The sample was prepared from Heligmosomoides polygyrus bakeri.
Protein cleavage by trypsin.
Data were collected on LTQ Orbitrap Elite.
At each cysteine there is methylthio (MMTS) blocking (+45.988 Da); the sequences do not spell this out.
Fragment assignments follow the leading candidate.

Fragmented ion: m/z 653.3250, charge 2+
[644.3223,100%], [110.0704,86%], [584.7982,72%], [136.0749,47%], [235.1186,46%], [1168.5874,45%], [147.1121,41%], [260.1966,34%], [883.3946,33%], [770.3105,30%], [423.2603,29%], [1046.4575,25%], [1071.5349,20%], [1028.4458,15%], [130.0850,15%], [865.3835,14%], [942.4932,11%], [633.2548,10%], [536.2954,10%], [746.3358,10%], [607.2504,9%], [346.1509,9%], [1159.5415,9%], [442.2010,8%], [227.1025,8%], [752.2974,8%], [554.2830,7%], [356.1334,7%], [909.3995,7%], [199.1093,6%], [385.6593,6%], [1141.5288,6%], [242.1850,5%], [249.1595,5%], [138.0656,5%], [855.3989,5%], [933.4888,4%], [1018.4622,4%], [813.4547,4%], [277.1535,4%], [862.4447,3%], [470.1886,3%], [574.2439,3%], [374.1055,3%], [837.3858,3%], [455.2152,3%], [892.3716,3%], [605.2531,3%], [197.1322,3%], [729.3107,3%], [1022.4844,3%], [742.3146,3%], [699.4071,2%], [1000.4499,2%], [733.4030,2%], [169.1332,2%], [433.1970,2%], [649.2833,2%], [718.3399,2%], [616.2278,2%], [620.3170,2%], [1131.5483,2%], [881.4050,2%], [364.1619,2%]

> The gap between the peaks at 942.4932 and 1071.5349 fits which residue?
Between the peaks lies a gap of 129.0417, matching glutamate (E), for which the residue mass is 129.0426.

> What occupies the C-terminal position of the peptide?
K, lysine.

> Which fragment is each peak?
147.1121 -> y1+, 260.1966 -> y2+, 423.2603 -> y3+, 699.4071 -> y5+, 813.4547 -> y6+, 942.4932 -> y7+, 1071.5349 -> y8+, 1168.5874 -> y9+, 584.7982 -> y9++, 235.1186 -> b2+, 364.1619 -> b3+, 607.2504 -> b5+, 770.3105 -> b6+, 385.6593 -> b6++, 883.3946 -> b7+, 442.2010 -> b7++, 1046.4575 -> b8+, 1159.5415 -> b9+, 130.0850 -> y1-NH3+, 242.1850 -> y2-H2O+, 346.1509 -> b3-H2O+, 752.2974 -> b6-H2O+, 865.3835 -> b7-H2O+, 433.1970 -> b7-H2O++, 1028.4458 -> b8-H2O+, 1141.5288 -> b9-H2O+, 742.3146 -> a6+, 855.3989 -> a7+, 1018.4622 -> a8+, 1131.5483 -> a9+, 644.3223 -> precursor-H2O++, 199.1093 -> PE-CO internal, 227.1025 -> PE internal, 249.1595 -> YI-CO internal, 277.1535 -> YI internal, 470.1886 -> PEEN internal, 633.2548 -> PEENY internal, 746.3358 -> PEENYI internal, 110.0704 -> imm(H), 136.0749 -> imm(Y)

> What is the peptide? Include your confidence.
HPEENYIYLK
Posterior probability: 0.99
Other contenders: none in contention

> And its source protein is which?
Piwi domain-containing protein (HPBE_LOCUS10154, A0A183FQV4), residues 63 to 72.

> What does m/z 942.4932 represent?
m/z 942.4932 is identified as y7+, representing the last 7 residues (ENYIYLK), charge 1+.

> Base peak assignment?
The peak at m/z 644.3223 belongs to precursor-H2O++, i.e. the whole peptide after loss of water.

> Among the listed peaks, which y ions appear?
y1, y2, y3, y5, y6, y7, y8 and y9.